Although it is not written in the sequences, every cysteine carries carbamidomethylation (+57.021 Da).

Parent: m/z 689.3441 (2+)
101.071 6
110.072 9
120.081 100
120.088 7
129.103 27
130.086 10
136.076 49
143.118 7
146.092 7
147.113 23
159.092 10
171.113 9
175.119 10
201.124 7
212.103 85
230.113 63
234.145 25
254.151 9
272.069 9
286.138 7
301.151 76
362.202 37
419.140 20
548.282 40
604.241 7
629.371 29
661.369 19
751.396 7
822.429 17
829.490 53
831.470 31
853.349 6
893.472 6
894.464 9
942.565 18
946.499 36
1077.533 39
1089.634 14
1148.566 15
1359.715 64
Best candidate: (+43.01)-SVAMDGLLWGASK
Probability: 0.90
Elemental formula: C60H96N16O19S; Monoisotopic mass: 1376.6758 Da; Precursor error: -1.6 ppm; Matched intensity: 55%; Backbone bonds with an ion: 10 of 12; Residues whose order the peaks leave open: S1-V2, G10-A11
Fragment annotation:
  129.10 y1-H2O
  130.09 y1-NH3
  143.12 internal VA-CO
  147.11 y1
  159.09 imm W
  171.11 internal VA
  212.10 b2-H2O
  230.11 b2
  234.15 y2
  286.14 internal DGL
  301.15 b3
  362.20 y4
  548.28 y5
  604.24 b6
  661.37 y6
  831.47 y8
  946.50 y9
  1077.53 y10
  1148.57 y11

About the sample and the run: The sample is from Nematostella vectensis. Digestion enzyme: trypsin. The instrument was Q Exactive. Peaks come from MaxQuant's processed lists, in which most multiply charged fragments are given as 1+.